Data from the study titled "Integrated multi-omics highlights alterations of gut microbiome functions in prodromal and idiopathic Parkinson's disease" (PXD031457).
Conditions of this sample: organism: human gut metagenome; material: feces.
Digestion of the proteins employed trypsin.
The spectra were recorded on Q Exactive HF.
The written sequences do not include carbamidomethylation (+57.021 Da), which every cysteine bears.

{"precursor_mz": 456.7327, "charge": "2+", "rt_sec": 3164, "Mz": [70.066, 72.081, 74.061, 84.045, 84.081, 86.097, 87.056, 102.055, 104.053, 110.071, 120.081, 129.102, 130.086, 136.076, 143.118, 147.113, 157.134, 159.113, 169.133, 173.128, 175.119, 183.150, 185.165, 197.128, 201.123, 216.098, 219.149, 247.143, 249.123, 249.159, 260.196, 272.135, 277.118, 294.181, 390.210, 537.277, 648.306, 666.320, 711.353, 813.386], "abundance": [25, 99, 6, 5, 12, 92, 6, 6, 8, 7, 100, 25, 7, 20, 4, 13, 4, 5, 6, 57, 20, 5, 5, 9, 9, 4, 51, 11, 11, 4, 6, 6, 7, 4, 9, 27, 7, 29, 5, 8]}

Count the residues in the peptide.
Its length is 7 residues.

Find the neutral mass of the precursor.
Evaluating 2 × (m/z − 1.00728) gives 911.451 Da.

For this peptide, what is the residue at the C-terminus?
Arginine, symbol R.

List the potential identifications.
VFEFTNR
Conf.: 99%

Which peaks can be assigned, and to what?
imm(F) 120.081
imm(V) 72.081
a(2) 219.149
y(5) 666.320
y(4) 537.277
y(1) 175.119
internal-FT 249.123
b(2) 247.143
y(3) 390.210
y(6) 813.386
internal-FE 277.118
y(5)-H2O 648.306
imm(N) 87.056
imm(E) 102.055
y(2)-NH3 272.135
imm(T) 74.061
imm(E-H2O) 84.045
internal-TN 216.098

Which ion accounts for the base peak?
Ion: imm(F). m/z: 120.081. Corresponds to the immonium ion of phenylalanine.

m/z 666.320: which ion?
The peak at m/z 666.320 belongs to y(5), i.e. the last 5 residues (EFTNR), charge 1+.

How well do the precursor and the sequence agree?
Compared with the calculated m/z (456.7323), the error amounts to +0.8 ppm.